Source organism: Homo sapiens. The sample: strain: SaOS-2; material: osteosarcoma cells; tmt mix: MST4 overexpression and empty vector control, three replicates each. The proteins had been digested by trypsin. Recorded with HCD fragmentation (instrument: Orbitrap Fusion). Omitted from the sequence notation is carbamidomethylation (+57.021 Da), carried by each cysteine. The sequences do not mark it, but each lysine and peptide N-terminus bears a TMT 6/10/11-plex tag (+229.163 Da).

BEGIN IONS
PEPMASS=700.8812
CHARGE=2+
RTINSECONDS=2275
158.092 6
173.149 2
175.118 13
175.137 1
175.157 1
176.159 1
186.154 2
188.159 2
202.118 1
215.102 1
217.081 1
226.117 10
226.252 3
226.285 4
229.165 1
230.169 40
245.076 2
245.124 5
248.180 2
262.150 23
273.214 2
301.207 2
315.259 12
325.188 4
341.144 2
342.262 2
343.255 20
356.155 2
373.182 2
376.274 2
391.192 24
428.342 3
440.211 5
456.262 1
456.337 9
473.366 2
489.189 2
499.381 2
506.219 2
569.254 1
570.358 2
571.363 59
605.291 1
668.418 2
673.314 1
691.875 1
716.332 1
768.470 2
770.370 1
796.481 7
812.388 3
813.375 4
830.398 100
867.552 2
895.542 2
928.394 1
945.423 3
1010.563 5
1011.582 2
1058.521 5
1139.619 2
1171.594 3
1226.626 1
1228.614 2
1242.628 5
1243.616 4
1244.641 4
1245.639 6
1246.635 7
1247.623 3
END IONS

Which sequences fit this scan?
  LIDPQVDESR 99%

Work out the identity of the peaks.
158.092 -> y1-NH3+ | 175.118 -> y1+ | 215.102 -> int. VD | 217.081 -> int. ES | 226.117 -> int. PQ | 230.169 -> tag ion | 245.076 -> int. DE | 245.124 -> y2-NH3+ | 262.150 -> y2+ | 315.259 -> a1+ | 325.188 -> int. PQV | 341.144 -> int. DPQ | 343.255 -> b1+ | 373.182 -> y3-H2O+ | 391.192 -> y3+ | 428.342 -> a2+ | 440.211 -> int. DPQV | 456.337 -> b2+ | 489.189 -> y4-NH3+ | 506.219 -> y4+ | 569.254 -> int. PQVDE | 571.363 -> b3+ | 605.291 -> y5+ | 668.418 -> b4+ | 691.875 -> parent-H2O++ | 796.481 -> b5+ | 812.388 -> y7-H2O+ | 813.375 -> y7-NH3+ | 830.398 -> y7+ | 867.552 -> a6+ | 895.542 -> b6+ | 928.394 -> y8-NH3+ | 945.423 -> y8+ | 1010.563 -> b7+ | 1139.619 -> b8+

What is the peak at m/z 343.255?
The ion at m/z 343.255 is b1+, corresponding to the first residue (L), charge 1+.

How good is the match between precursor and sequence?
The computed m/z is 700.8828; the error is therefore -2.2 ppm.